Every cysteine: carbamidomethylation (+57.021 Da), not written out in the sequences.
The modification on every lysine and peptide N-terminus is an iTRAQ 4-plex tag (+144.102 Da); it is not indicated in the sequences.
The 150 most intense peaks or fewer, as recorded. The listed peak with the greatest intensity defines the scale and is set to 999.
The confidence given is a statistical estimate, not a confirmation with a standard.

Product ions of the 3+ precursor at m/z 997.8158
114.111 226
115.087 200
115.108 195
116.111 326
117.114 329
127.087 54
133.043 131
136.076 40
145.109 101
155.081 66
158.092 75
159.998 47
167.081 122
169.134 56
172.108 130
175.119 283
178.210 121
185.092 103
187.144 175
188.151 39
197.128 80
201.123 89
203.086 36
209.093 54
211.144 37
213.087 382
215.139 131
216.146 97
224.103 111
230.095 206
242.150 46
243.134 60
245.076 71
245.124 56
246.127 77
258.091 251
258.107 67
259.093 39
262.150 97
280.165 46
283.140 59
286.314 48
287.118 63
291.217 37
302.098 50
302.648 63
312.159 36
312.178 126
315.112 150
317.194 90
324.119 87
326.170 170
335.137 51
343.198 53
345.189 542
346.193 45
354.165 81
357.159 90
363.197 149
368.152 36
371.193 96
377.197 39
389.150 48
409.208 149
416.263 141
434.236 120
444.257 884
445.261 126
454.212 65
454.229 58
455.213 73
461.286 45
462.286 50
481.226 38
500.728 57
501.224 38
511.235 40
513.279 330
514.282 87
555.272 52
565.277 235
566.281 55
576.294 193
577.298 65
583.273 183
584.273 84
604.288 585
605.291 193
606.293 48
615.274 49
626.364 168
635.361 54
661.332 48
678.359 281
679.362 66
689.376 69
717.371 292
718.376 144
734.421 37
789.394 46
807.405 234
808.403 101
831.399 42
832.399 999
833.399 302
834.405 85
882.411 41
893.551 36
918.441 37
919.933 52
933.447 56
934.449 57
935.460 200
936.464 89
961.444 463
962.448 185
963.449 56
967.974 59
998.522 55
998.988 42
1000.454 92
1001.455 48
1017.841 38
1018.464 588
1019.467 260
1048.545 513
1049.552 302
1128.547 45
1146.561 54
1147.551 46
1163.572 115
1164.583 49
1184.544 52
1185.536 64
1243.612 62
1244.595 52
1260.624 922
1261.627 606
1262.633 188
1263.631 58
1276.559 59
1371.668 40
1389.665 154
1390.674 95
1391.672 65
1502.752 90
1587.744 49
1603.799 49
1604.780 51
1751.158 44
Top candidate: AEVCLDEGPCLTLEPDLQEIMATSR
Assignment confidence: 99%
Mods: only the fixed ones
Error: +3.3 ppm
Explained intensity: 80%
Backbone bonds with an ion: 22 of 24
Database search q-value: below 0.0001
Organism: Mus musculus
Neutral mass: 2990.426 Da
Order not fixed by the main ion series: P9-L11
Fragment annotation:
| m/z | ion |
|---|---|
| 175.119 | y1 |
| 262.150 | y2 |
| 363.197 | y3 |
| 434.236 | y4 |
| 565.277 | y5 |
| 283.140 | y5++ |
| 678.359 | y6 |
| 807.405 | y7 |
| 935.460 | y8 |
| 1048.545 | y9 |
| 1163.572 | y10 |
| 1260.624 | y11 |
| 1389.665 | y12 |
| 1502.752 | y13 |
| 1603.799 | y14 |
| 216.146 | b1 |
| 345.189 | b2 |
| 444.257 | b3 |
| 604.288 | b4 |
| 717.371 | b5 |
| 832.399 | b6 |
| 961.444 | b7 |
| 1018.464 | b8 |
| 158.092 | y1-NH3 |
| 245.124 | y2-NH3 |
| 661.332 | y6-NH3 |
| 789.394 | y7-H2O |
| 918.441 | y8-NH3 |
| 1371.668 | y12-H2O |
| 1000.454 | b8-H2O |
| 188.151 | a1 |
| 317.194 | a2 |
| 416.263 | a3 |
| 576.294 | a4 |
| 689.376 | a5 |
| 933.447 | a7 |
| 127.087 | int GP-CO |
| 155.081 | int GP |
| 185.092 | int PD-CO |
| 187.144 | int LT-CO |
| 197.128 | int LT-H2O |
| 203.086 | int MA |
| 213.087 | int PD |
| 215.139 | int LT |
| 230.095 | int PC-CO |
| 242.150 | int LQ |
| 243.134 | int LE |
| 245.076 | int DE |
| 258.091 | int PC |
| 258.107 | int QE |
| 302.098 | int DEG |
| 315.112 | int GPC |
| 326.170 | int PDL |
| 371.193 | int LQE |
| 389.150 | int EVC |
| 454.229 | int PDLQ |
| 455.213 | int LEPD |
| 583.273 | int PDLQE |
| 133.043 | imm(C(cam)) |
| 145.109 | cleaved tag |
| 114.111 | reporter |
| 115.108 | reporter |
| 116.111 | reporter |
| 117.114 | reporter |
| 259.093 | int PC isotope |
| 346.193 | b2 isotope |
| 445.261 | b3 isotope |
| 566.281 | y5 isotope |
| 577.298 | a4 isotope |
| 584.273 | int PDLQE isotope |
| 605.291 | b4 isotope |
| 606.293 | b4 2nd isotope |
| 679.362 | y6 isotope |
| 718.376 | b5 isotope |
| 808.403 | y7 isotope |
| 833.399 | b6 isotope |
| 834.405 | b6 2nd isotope |
| 934.449 | a7 isotope |
| 936.464 | y8 isotope |
| 962.448 | b7 isotope |
| 963.449 | b7 2nd isotope |
| 1001.455 | b8-H2O isotope |
| 1019.467 | b8 isotope |
| 1049.552 | y9 isotope |
| 1164.583 | y10 isotope |
| 1261.627 | y11 isotope |
| 1262.633 | y11 2nd isotope |
| 1263.631 | y11 3rd isotope |
| 1390.674 | y12 isotope |
| 1391.672 | y12 2nd isotope |

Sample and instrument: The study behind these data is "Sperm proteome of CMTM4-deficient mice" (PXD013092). The sample was prepared from Mus musculus. Enzyme used for proteolysis: trypsin. Spectrometer: Q Exactive.